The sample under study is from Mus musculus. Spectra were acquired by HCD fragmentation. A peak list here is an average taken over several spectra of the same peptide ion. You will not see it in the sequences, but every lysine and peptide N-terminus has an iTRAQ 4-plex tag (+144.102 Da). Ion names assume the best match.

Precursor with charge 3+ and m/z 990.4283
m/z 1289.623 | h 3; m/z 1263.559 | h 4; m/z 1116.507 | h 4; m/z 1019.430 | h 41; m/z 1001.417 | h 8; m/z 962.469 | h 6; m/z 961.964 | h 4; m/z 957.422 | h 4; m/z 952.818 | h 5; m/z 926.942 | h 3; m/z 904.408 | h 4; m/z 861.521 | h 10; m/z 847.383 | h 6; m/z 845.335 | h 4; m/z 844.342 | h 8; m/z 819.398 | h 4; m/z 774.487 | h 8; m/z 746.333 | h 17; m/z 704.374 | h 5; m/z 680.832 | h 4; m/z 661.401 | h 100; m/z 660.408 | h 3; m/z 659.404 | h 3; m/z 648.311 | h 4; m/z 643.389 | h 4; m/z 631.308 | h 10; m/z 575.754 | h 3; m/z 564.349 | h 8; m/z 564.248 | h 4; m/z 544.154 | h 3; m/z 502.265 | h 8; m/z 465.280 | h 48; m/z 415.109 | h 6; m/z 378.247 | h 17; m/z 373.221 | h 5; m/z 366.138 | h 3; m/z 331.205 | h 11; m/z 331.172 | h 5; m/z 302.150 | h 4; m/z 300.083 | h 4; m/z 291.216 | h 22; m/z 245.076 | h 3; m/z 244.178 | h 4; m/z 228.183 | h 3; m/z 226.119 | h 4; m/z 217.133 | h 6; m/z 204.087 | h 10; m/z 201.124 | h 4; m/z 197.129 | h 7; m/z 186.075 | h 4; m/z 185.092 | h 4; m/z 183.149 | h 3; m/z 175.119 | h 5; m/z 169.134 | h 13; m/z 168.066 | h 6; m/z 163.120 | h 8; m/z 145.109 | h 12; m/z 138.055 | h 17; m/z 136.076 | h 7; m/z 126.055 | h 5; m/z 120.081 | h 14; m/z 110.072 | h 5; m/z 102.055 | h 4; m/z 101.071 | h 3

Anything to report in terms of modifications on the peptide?
Yes, the following: phosphorylation on S14.

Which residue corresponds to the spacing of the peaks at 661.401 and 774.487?
The spacing of 113.086 matches leucine or isoleucine (L/I), whose residue mass is 113.084.

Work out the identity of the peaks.
y1 +K (291.216), y2 +S (378.247), y3 +S (465.280), y4 +V (564.349), y5 +P (661.401), y5++ (331.205), y6 +L (774.487), y7 +S (861.521), b1 +V (244.178), b2 +E (373.221), b3 +E (502.265), b4 +E (631.308), b5 +D (746.333), b6 +T (847.383), b7 +G (904.408), b8 +D (1019.430), b10 +PF (1263.559), y5-H2O (643.389), y16-H3PO4++ (926.942), b8-H2O (1001.417), a6 (819.398), int PV-CO (169.134), int PV (197.129), int SL (201.124), int ED (245.076), int PFG (302.150), int PFGFD (564.248), imm(E) (102.055), imm(F) (120.081), tag ion (145.109)

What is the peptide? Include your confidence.
VEEEDTGDPFGFDS[Phospho]DDESLPVSSK
Match probability: 95%
Runners-up: VEEEDTGDPFGFDSDDES[Phospho]LPVSSK (confidence 5%)
These differ only in where the modification sits.

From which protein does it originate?
Wings apart-like protein homolog (Wapl, Q65Z40), residues 64 to 87.

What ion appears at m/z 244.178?
The signal at m/z 244.178 is annotated b1: the first residue (V), charge 1+.

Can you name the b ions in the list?
b1, b2, b3, b4, b5, b6, b7, b8 and b10.